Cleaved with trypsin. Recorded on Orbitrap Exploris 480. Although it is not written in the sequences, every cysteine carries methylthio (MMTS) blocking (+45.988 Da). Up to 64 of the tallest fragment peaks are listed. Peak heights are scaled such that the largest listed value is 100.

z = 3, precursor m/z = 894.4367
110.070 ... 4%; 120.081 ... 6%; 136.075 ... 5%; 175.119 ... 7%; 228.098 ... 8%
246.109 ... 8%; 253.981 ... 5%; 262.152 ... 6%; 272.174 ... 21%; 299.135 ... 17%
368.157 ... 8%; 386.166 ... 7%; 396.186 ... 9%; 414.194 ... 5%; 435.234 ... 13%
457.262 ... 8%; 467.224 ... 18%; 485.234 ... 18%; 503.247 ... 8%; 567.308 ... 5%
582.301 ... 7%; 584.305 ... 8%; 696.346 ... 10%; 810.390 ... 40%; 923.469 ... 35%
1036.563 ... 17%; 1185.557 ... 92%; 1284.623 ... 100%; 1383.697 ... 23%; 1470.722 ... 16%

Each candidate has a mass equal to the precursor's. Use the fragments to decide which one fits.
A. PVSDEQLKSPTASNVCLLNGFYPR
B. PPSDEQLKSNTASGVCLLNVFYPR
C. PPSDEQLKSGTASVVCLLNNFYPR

It's C: PPSDEQLKSGTASVVCLLNNFYPR. Match counts for b and y ions: 4 for A, 4 for B and 12 for C.

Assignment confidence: 99%
Ion assignments: 120.08 immonium F, 136.08 immonium Y, 175.12 y1, 228.10 SGT-H2O internal, 246.11 SGT internal, 272.17 y2, 435.23 y3, 582.30 y4, 696.35 y5, 810.39 y6, 923.47 y7, 1036.56 y8, 1185.56 y9, 1284.62 y10, 1383.70 y11, 1470.72 y12